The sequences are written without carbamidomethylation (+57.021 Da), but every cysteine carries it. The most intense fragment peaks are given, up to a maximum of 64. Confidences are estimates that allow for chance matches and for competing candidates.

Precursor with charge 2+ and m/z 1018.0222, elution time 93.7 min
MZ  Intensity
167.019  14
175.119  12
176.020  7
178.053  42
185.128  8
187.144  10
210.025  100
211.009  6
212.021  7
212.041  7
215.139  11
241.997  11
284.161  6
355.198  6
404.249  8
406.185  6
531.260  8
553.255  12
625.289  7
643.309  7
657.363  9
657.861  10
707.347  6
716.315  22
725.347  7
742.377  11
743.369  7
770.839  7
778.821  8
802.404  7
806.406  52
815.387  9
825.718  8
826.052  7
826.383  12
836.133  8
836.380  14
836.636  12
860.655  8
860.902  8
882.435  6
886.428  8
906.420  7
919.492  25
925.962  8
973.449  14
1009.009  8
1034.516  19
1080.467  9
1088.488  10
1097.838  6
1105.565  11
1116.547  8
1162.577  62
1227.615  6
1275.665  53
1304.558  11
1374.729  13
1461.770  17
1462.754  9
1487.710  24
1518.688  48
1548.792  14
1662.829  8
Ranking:
1. LASTNSSVLGADLPSSMKEK (99%)
Formula: C85H147N23O32S
Theoretical neutral mass: 2034.0303 Da
Precursor error: -0.2 ppm
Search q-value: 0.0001
From protein: Treacle protein (TCOF1, Q13428)
Residues: 105-124
Protein's organism: Homo sapiens
Stretches of unproven order: L1-A2, P14-M17, K18-K20
Assigned peaks: y11 = 1162.577 | y12 = 1275.665 | y7 = 806.406 | y8 = 919.492 | y9 = 1034.516 | y14 = 1461.770 | y15 = 1548.792 | y13 = 1374.729 | y10 = 1105.565 | b8-H2O = 742.377 | y16 = 1662.829 | parent-H2O++ = 1009.009 | y18++ = 925.962 | y3 = 404.249 | b12 = 1116.547 | int(PSSMK) = 531.260 | b2 = 185.128 | b7-H2O = 643.309 | b4-H2O = 355.198 | y17++ = 882.435

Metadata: Species in the dataset: Homo sapiens and Mus musculus. Digested with trypsin. Acquisition instrument: Q Exactive.